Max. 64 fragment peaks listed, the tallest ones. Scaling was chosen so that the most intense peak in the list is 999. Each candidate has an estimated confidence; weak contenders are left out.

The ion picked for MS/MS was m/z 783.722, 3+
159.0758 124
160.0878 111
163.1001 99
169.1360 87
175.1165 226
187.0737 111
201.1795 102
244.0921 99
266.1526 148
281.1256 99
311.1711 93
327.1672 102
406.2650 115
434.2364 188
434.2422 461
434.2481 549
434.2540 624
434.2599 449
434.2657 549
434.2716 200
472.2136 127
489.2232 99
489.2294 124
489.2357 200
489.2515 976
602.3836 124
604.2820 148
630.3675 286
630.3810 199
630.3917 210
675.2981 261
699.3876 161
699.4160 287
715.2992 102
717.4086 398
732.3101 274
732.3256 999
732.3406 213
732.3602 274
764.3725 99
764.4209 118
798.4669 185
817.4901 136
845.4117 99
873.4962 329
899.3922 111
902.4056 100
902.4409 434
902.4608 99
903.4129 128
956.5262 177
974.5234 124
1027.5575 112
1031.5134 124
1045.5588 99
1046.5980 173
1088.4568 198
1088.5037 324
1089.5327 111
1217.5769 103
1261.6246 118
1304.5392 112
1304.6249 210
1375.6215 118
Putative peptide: [iTRAQ8plex]-EPVSVGTASEGEGLGADGQER
Confidence in the match: 0.99
Other contenders: n/a
Modifications: an iTRAQ 8-plex tag on the N-terminus
Formula: C89[13C]7H157N28[15N]O39
Calculated monoisotopic mass: 2348.1399 Da
Intensity explained: 39%
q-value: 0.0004
Source protein: SURP and G-patch domain containing 2 (SUGP2, A0ABI7YTU2)
Location: 1079-1099
Taxon: Felis catus
Stretches of unproven order: P2-V3, V5-G6, A8-E10, G11-E12, A16-D17, G18-E20
Peak assignments:
732.3256 → y7
434.2540 → b1
902.4409 → y9
717.4086 → b4
873.4962 → b6
1088.5037 → y11
675.2981 → y6
175.1165 → y1
489.2357 → y4
630.3810 → b3
798.4669 → b5-H2O
956.5262 → b7-H2O
699.3876 → b4-H2O
472.2136 → y4-NH3
602.3836 → a3
1375.6215 → y14
406.2650 → a1
1027.5575 → b8-H2O
715.2992 → y7-NH3
244.0921 → int. GEG
845.4117 → y8

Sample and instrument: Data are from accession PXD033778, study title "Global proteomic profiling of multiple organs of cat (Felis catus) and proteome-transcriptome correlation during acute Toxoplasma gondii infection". Sample: Felis catus. Cats were orally infected with Toxoplasma gondii PRU cysts or given PBS, and six organs were harvested on day 7 post-infection. iTRAQ 8-plex proteomics compared infected and control cats in each organ. The sample: time: 7 days post-infection. The sample was digested using trypsin. The measurements were made on TripleTOF 5600.